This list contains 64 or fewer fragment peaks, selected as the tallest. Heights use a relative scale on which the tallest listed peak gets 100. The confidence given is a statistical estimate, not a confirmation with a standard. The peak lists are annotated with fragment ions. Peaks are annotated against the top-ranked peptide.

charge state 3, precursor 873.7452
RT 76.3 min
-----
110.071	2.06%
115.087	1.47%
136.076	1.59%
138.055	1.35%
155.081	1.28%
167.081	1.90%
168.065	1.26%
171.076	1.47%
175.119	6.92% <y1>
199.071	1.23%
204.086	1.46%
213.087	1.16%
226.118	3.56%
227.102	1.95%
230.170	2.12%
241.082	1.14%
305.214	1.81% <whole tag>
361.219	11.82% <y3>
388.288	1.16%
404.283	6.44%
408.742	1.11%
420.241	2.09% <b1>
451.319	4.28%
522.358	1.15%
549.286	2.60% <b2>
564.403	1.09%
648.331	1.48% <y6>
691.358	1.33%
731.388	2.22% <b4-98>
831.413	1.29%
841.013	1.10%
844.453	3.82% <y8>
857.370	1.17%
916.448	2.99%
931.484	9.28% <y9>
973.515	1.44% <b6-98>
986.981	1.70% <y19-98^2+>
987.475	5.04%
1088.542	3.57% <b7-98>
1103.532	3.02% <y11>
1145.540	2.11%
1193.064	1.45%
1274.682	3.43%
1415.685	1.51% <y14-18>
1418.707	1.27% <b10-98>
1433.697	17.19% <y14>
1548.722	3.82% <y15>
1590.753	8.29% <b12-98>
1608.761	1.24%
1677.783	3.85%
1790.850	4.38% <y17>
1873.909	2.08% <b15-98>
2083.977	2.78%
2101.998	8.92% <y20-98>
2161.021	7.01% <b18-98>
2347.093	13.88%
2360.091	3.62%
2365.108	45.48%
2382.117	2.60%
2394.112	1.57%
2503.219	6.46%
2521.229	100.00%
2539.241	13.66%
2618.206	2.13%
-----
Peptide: [TMTpro]-DELS[Phospho]LEDSSRGDSPVTADVSR
Probability correct: 98%
Alternative assignments: none
Elemental formula: C97[13C]7H173N28[15N]2O46P | Error: +4.0 ppm | Intensity explained: 29% | Cleavages seen: 11 of 20 | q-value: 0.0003 | Species: Rattus norvegicus | Neutral mass: 2618.214 Da | Residues whose order the peaks leave open: L3-S4, L5-E6, S8-R10, G11-D12, P14-V15, T16-D18, V19-S20

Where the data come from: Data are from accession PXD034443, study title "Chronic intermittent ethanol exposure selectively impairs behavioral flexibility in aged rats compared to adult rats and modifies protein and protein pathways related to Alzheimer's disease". Material from Rattus norvegicus was analysed. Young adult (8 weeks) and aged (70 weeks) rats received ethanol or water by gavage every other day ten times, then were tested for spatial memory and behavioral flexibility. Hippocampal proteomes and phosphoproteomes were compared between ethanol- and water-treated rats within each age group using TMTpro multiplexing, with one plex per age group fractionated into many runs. Conditions of this sample: material: hippocampus; time: young adult (8 weeks old at start); extract: phosphopeptide enrichment; tmt mix: ethanol gavage and water gavage rats; fraction: 3. The proteins had been digested by trypsin. Recorded on Q Exactive HF.